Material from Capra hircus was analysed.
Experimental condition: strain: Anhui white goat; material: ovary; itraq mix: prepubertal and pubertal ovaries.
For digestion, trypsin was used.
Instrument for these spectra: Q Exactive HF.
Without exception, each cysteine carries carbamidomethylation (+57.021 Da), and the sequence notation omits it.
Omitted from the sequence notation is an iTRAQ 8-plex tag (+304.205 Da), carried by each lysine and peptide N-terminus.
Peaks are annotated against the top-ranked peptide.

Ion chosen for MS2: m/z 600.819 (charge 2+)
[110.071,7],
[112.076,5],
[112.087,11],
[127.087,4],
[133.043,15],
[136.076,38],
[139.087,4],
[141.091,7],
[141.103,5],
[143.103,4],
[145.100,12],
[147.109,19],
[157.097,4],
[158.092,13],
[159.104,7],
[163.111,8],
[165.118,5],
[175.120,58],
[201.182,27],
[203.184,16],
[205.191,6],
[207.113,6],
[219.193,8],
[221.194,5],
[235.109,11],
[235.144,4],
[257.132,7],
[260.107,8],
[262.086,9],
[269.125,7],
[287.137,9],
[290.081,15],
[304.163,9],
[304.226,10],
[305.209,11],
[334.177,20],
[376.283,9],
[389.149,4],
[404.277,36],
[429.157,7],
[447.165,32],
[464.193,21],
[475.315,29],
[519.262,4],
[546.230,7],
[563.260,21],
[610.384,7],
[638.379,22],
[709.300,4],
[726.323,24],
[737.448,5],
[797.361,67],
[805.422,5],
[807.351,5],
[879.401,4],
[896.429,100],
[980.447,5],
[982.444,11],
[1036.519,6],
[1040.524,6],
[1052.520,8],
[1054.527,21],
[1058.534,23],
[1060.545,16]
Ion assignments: 175.120 is y1+ | 304.163 is y2+ | 464.193 is y3+ | 563.260 is y4+ | 726.323 is y5+ | 797.361 is y6+ | 404.277 is b1+ | 475.315 is b2+ | 638.379 is b3+ | 737.448 is b4+ | 158.092 is y1-NH3+ | 287.137 is y2-NH3+ | 447.165 is y3-NH3+ | 546.230 is y4-NH3+ | 709.300 is y5-NH3+ | 376.283 is a1+ | 610.384 is a3+ | 207.113 is int. AY-CO | 235.109 is int. AY | 260.107 is int. VC | 262.086 is int. CE-CO | 290.081 is int. CE | 334.177 is int. AYV | 389.149 is int. VCE | 112.087 is R-NH3 immonium | 133.043 is C(cam) immonium | 136.076 is Y immonium
ID: VAYVCER
ID confidence: 99%
Formula: C45[13C]7H85N14[15N]O15S; Calculated mass: 1199.6275 Da; Intensity explained: 55%